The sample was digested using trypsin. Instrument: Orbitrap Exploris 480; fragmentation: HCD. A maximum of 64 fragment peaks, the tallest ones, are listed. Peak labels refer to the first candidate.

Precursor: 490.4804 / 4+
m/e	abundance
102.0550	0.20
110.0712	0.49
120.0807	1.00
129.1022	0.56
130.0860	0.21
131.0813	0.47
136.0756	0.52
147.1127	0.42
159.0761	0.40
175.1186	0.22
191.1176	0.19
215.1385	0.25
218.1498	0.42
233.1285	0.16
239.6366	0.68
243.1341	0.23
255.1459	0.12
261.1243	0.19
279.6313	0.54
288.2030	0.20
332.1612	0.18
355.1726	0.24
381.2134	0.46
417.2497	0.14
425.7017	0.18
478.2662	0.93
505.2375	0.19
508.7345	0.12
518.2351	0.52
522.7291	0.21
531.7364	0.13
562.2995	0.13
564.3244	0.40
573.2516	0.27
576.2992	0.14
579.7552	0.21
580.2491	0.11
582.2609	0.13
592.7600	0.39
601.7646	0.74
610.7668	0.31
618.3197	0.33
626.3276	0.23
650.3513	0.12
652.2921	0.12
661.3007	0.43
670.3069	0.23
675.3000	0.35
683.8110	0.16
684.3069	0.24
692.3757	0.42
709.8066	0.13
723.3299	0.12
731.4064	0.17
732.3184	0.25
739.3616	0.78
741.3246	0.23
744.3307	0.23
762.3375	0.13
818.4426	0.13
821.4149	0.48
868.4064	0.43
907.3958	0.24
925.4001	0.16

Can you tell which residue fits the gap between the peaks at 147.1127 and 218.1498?
The spacing comes out at 71.0371. That corresponds to alanine (A), residue mass 71.0371.

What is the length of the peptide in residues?
It has 16 residues.

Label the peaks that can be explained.
imm. F = 120.0807, y4 = 478.2662, b10-18^2+ = 601.7646, y4^2+ = 239.6366, y1-18 = 129.1022, b4-18 = 518.2351, imm. Y = 136.0756, imm. H = 110.0712, TG-28 internal = 131.0813, y3 = 381.2134, y2 = 218.1498, y1 = 147.1127, TG internal = 159.0761, b11-18^2+ = 675.3000, b10^2+ = 610.7668, b9-18^2+ = 573.2516, b12-18^2+ = 732.3184, b7-18 = 907.3958, b3-18 = 355.1726, b11^2+ = 684.3069, b12^2+ = 741.3246, b6-18 = 744.3307, b8-18^2+ = 522.7291, y1-17 = 130.0860, a1 = 102.0550, YP internal = 261.1243, PYA internal = 332.1612, YP-28 internal = 233.1285, b7 = 925.4001, b8^2+ = 531.7364, b9^2+ = 582.2609, b6 = 762.3375

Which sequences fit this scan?
1. ESRYPEYHTGFNPYAK (99%)

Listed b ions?
b6, b7, b8, b9, b10, b11 and b12.

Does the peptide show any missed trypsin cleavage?
The number of missed sites is 1: after R3.